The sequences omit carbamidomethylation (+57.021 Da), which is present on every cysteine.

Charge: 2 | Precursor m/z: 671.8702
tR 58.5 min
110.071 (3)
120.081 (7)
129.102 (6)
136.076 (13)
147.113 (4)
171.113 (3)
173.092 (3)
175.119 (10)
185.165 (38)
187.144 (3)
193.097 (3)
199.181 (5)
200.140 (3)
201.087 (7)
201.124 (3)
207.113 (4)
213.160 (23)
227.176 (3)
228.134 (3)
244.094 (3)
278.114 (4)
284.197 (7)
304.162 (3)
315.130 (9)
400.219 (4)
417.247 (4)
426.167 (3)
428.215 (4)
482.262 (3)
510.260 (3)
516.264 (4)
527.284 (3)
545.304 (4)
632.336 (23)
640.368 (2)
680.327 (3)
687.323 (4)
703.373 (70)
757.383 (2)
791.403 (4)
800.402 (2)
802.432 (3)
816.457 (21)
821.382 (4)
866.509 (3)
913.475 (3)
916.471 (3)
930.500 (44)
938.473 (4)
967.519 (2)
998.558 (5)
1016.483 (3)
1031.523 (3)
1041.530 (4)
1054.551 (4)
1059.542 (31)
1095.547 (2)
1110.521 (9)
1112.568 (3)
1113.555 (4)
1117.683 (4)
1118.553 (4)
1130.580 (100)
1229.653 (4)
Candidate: LVAENIASQLER (99%)
Chemical formula: C57H99N17O20
Monoisotopic mass: 1341.7252 Da
Intensity explained: 76%
Bonds covered: 11 of 11
Observed mass: 1341.726 Da
Order not shown by the fragments: none
Peak labels: 1130.58 (y10), 703.37 (y6), 930.50 (y8), 185.17 (a2), 1059.54 (y9), 632.34 (y5), 213.16 (b2), 816.46 (y7), 175.12 (y1), 315.13 (internal-AEN), 284.20 (b3), 201.09 (internal-AE), 1229.65 (y11), 1113.56 (y10-NH3), 400.22 (y3-NH3), 428.22 (internal-AENI), 1041.53 (y9-H2O), 545.30 (y4), 417.25 (y3), 527.28 (b5), 173.09 (internal-AE-CO), 510.26 (b5-NH3), 200.14 (internal-NI-CO), 913.48 (y8-NH3), 244.09 (internal-EN), 171.11 (internal-VA), 304.16 (y2), 228.13 (internal-NI), 1112.57 (y10-H2O), 640.37 (b6)

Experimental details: Cleavage enzyme: trypsin. Mass spectrometer: Orbitrap Exploris 480.